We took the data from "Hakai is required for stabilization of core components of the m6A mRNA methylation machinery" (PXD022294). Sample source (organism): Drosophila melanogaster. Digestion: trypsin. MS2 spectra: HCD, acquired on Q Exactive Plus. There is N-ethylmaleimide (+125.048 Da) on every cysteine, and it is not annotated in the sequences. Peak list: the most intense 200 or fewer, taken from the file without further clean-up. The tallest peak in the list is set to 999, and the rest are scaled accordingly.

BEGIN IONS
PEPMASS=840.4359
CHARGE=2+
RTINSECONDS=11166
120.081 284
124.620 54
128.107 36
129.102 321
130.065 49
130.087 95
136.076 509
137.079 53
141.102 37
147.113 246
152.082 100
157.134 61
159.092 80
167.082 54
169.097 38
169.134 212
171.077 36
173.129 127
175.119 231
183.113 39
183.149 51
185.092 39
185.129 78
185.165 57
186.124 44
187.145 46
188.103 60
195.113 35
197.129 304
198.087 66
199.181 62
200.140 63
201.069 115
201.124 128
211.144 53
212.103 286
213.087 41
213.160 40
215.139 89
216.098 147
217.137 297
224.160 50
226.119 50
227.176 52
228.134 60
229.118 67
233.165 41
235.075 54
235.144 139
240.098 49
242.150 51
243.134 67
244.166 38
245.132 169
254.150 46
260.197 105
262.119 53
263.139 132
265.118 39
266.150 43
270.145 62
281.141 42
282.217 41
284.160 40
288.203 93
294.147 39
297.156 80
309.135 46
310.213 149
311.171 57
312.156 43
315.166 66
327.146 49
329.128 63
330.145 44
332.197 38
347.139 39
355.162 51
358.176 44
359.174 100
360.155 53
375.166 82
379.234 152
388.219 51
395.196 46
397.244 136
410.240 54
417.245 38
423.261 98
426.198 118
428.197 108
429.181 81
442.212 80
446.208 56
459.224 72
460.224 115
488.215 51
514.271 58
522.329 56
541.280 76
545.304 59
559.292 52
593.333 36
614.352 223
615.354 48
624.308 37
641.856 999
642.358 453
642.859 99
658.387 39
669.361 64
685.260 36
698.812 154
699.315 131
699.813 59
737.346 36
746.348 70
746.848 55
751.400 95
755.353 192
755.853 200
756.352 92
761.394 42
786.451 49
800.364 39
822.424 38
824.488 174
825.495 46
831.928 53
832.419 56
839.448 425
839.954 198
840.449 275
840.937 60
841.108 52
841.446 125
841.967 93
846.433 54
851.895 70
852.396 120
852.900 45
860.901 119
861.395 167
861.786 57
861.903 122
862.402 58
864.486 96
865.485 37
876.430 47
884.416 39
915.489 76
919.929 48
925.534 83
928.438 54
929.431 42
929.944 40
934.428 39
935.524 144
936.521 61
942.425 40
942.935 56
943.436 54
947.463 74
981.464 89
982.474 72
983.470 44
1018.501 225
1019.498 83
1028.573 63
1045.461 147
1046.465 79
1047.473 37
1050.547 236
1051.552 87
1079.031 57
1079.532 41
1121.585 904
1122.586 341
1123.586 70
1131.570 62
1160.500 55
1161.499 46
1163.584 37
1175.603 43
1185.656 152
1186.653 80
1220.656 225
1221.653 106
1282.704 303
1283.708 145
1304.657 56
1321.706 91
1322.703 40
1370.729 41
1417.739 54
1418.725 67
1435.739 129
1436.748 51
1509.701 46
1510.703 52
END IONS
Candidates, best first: {"IMNTVADALNDVYLK": 0.99}
Mods: none
Chemical formula: C74H122N18O24S
Calculated mass: 1678.8600 Da
Precursor error: -1.6 ppm
Matched intensity: 28%
Cleavages seen: 12 of 14
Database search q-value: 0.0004
Protein match: LD21067p (PAPLA1, Q9VLS7)
Taxon: Drosophila melanogaster
Precursor neutral mass: 1678.857 Da
Peak annotations:
129.102,y1-H2O
130.087,y1-NH3
136.076,imm Y
137.079,imm Y isotope
147.113,y1
217.137,a2
245.132,b2
260.197,y2
297.156,int NTV-H2O
315.166,int NTV
329.128,int MNT-H2O
347.139,int MNT
359.174,b3
423.261,y3
442.212,b4-H2O
446.208,int MNTV
460.224,b4
522.329,y4
541.280,b5-H2O
559.292,b5
751.400,y6
831.928,precursor-NH3++
864.486,y7
865.485,y7 isotope
935.524,y8
936.521,y8 isotope
1050.547,y9
1051.552,y9 isotope
1121.585,y10
1122.586,y10 isotope
1123.586,y10 2nd isotope
1220.656,y11
1221.653,y11 isotope
1321.706,y12
1322.703,y12 isotope
1417.739,y13-H2O
1418.725,y13-NH3
1435.739,y13
1436.748,y13 isotope